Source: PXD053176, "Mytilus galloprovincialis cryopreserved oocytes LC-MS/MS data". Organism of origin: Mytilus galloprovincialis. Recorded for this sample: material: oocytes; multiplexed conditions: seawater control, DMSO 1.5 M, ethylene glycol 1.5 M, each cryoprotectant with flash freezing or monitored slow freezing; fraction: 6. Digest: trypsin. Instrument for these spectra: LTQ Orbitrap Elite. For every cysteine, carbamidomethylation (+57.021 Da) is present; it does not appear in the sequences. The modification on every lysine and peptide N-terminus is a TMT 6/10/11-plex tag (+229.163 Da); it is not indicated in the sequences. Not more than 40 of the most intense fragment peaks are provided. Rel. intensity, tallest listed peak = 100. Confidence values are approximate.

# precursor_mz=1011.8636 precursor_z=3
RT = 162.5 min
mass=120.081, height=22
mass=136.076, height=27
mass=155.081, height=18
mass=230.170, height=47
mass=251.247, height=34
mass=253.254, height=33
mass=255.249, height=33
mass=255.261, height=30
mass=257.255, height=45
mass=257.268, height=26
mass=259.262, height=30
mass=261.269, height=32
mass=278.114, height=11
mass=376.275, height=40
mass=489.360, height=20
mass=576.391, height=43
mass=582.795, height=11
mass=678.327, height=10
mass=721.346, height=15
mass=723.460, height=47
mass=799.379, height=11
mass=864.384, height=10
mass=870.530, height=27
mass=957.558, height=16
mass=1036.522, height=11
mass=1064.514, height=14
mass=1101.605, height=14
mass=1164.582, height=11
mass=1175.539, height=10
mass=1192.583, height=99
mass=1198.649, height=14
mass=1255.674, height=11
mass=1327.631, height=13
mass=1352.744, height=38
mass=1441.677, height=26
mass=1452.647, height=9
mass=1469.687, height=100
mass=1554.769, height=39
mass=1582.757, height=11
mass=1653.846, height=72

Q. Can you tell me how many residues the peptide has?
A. Length: 23 residues.

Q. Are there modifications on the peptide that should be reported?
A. None to report.

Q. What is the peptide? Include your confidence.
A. DRDEATFQYNIVPGPGSSFFSIK
Certainty: 99%
Runners-up: none close

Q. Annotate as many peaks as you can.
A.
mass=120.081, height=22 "imm F"
mass=136.076, height=27 "imm Y"
mass=155.081, height=18 "internal PG"
mass=230.170, height=47 "cleaved tag"
mass=251.247, height=34 "unassigned"
mass=253.254, height=33 "unassigned"
mass=255.249, height=33 "unassigned"
mass=255.261, height=30 "unassigned"
mass=257.255, height=45 "unassigned"
mass=257.268, height=26 "unassigned"
mass=259.262, height=30 "unassigned"
mass=261.269, height=32 "unassigned"
mass=278.114, height=11 "internal YN"
mass=376.275, height=40 "y1"
mass=489.360, height=20 "y2"
mass=576.391, height=43 "y3"
mass=582.795, height=11 "unassigned"
mass=678.327, height=10 "b9^2+"
mass=721.346, height=15 "unassigned"
mass=723.460, height=47 "y4"
mass=799.379, height=11 "b5-NH3"
mass=864.384, height=10 "unassigned"
mass=870.530, height=27 "y5"
mass=957.558, height=16 "y6"
mass=1036.522, height=11 "a7"
mass=1064.514, height=14 "b7"
mass=1101.605, height=14 "y8"
mass=1164.582, height=11 "a8"
mass=1175.539, height=10 "b8-NH3"
mass=1192.583, height=99 "b8"
mass=1198.649, height=14 "y9"
mass=1255.674, height=11 "y10"
mass=1327.631, height=13 "unassigned"
mass=1352.744, height=38 "y11"
mass=1441.677, height=26 "unassigned"
mass=1452.647, height=9 "b10-NH3"
mass=1469.687, height=100 "b10"
mass=1554.769, height=39 "a11"
mass=1582.757, height=11 "b11"
mass=1653.846, height=72 "unassigned"

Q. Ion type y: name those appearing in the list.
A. y1, y2, y3, y4, y5, y6, y8, y9, y10 and y11.

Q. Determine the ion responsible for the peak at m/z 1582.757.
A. m/z 1582.757 is assigned as b11, that is, the first 11 residues (DRDEATFQYNI), charge 1+.

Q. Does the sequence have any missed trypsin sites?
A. It contains 1, located after R2.